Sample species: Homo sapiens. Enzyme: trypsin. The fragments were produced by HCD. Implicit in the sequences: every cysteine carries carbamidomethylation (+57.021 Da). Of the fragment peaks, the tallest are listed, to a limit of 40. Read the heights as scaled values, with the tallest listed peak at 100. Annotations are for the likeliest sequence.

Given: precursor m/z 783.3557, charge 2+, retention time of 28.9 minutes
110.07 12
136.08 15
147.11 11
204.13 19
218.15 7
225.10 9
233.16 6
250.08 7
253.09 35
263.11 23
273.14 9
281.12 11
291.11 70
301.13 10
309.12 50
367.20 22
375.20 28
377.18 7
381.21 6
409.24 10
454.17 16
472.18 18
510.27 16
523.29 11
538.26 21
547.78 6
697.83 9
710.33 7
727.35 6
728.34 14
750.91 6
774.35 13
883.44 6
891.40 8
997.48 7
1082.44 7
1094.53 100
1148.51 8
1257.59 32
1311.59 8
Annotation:
| m/z | ion |
|---|---|
| 110.07 | imm(H) |
| 136.08 | imm(Y) |
| 147.11 | y1 |
| 204.13 | y2 |
| 273.14 | int HY-28 |
| 281.12 | a2 |
| 291.11 | b2-18 |
| 301.13 | int HY |
| 309.12 | b2 |
| 367.20 | y3 |
| 454.17 | b3-18 |
| 472.18 | b3 |
| 697.83 | y12^2 |
| 727.35 | y6 |
| 774.35 | p-18^2 |
| 883.44 | y8 |
| 997.48 | y9 |
| 1082.44 | b9-18 |
| 1094.53 | y10 |
| 1257.59 | y11 |
Possible identities:
* (ac)-EHYPNGVCTVYGK - high, 99%
Mods: acetylation on the N-terminus
Formula: C69H100N18O22S
Monoisotopic mass: 1564.6980 Da
Matched intensity: 65%
Bond coverage: 9 of 12
Organism: Homo sapiens
Measured neutral mass: 1564.697 Da
Stretches of unproven order: G6-V7, C8-V10